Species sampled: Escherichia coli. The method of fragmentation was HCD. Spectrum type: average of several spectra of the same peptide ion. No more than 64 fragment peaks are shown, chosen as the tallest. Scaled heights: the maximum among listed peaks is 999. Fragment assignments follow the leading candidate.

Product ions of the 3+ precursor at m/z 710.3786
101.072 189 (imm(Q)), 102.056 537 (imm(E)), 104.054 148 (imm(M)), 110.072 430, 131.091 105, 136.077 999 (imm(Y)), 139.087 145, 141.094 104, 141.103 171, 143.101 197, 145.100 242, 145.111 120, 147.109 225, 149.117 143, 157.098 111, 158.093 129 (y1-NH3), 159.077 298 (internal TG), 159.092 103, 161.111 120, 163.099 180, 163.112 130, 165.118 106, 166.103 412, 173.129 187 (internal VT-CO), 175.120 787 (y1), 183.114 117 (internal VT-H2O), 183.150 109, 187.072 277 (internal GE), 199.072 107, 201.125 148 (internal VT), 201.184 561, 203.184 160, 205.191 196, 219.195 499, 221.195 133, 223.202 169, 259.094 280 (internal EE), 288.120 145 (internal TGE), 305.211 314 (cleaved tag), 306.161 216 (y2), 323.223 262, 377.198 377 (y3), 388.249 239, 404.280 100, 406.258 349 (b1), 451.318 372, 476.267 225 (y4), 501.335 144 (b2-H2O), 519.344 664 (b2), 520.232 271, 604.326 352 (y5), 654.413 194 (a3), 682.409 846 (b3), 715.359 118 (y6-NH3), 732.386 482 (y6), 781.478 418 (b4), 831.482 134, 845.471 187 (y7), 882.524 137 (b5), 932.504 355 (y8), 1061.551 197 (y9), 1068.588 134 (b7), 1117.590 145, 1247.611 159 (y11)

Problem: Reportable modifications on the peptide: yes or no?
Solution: Yes, the peptide is modified: an iTRAQ 8-plex tag on the N-terminus.

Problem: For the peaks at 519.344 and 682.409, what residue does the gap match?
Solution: Gap 163.065: tyrosine (Y), residue mass 163.063.

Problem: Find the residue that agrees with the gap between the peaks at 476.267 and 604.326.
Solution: Gap: 128.059 | Match: glutamine (Q) | Residue mass: 128.059

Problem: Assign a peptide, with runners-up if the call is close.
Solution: [iTRAQ8plex]-TLYVTGEESLQQVAMR (confidence 99%)

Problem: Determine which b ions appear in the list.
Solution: b1, b2, b3, b4, b5 and b7.